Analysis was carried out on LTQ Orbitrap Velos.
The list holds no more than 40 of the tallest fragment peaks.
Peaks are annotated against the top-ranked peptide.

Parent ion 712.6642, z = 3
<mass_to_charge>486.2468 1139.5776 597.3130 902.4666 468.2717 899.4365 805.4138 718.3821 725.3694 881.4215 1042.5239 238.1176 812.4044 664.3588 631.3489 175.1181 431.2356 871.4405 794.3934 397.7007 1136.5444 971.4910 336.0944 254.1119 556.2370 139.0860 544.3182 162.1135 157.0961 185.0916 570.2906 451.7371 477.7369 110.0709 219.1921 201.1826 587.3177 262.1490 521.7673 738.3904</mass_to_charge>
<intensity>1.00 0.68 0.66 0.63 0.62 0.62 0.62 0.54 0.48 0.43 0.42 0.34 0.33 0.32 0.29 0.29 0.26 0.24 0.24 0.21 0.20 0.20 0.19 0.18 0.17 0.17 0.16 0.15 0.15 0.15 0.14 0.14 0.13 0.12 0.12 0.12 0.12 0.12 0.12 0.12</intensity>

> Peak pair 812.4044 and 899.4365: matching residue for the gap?
The separation is 87.0321, consistent with serine (S) at residue mass 87.0320.

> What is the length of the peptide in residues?
16 amino acid residues.

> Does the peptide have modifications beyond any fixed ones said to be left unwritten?
Yes (an iTRAQ 8-plex tag on the N-terminus and phosphorylation on S8).

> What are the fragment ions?
175.1181 (y1 +R), 431.2356 (y3 +QQ), 544.3182 (y4 +I), 631.3489 (y5 +S), 718.3821 (y6 +S), 805.4138 (y7 +S), 902.4666 (y8 +P), 451.7371 (y8(2+)), 468.2717 (b1 +(+304.21)-Y), 597.3130 (b2 +E), 725.3694 (b3 +Q), 812.4044 (b4 +S), 899.4365 (b5 +S), 971.4910 (y9-98), 486.2468 (y9-98(2+)), 1042.5239 (y10-98), 521.7673 (y10-98(2+)), 1139.5776 (y11-98), 570.2906 (y11-98(2+)), 794.3934 (b4-18), 881.4215 (b5-18), 1136.5444 (b8-98), 871.4405 (a5), 157.0961 (internal SP-28), 185.0916 (internal SP), 336.0944 (internal PAS(+79.97))

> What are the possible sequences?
{"(+304.21)-YEQSSPAS(+79.97)PSSSIQQR": 0.99}

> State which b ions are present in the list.
b1, b2, b3, b4 and b5.

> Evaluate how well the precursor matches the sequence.
That is an error of -6.1 ppm, since the calculated m/z is 712.6686.

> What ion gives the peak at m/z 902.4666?
The m/z 902.4666 peak is y8, meaning the last 8 residues (PSSSIQQR), charge 1+.